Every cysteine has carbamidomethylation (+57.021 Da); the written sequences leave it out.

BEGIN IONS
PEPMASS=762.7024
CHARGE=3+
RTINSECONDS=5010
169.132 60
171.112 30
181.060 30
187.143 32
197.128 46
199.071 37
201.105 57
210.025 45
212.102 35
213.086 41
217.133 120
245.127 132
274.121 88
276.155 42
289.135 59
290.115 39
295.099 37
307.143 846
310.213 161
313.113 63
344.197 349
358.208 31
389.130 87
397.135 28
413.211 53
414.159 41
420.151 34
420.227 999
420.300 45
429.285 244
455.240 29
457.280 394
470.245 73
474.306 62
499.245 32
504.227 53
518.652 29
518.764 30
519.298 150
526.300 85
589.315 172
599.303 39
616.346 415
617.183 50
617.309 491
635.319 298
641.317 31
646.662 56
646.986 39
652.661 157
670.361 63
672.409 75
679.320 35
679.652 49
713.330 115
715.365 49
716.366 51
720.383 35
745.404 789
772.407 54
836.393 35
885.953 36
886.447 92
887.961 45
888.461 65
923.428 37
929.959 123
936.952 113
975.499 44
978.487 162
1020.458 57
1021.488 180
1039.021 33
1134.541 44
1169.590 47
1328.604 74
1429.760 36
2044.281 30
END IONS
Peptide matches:
1. ESNPSNDIFLGHTNIEEIEK: 0.90
Modifications: none | Molecular formula: C98H152N26O37 | Precursor mass error: +1.8 ppm | Bond coverage: 7 of 19 | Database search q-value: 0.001 | Organism: Cricetulus griseus | Stretches of unproven order: E1-N3, N6-I8, F9-L10, G11-H12, T13-I18, E19-K20
Fragment assignments: b2-H2O 199.07 | y2 276.16 | b3-H2O 313.11 | y17^3+ 652.66 | y12^2+ 715.37 | y15^2+ 886.45 | y16^2+ 929.96 | y8 975.50 | y17^2+ 978.49 | y10 1169.59

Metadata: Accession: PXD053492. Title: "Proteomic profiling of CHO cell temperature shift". Sample source (organism): Cricetulus griseus. Sample details: strain: CHO-K1 (monoclonal antibody producing); material: cells; medium: SFM-II; treatment: temperature shift to 31 °C. Cleaved with trypsin. Instrument = Orbitrap Eclipse; fragmentation = HCD.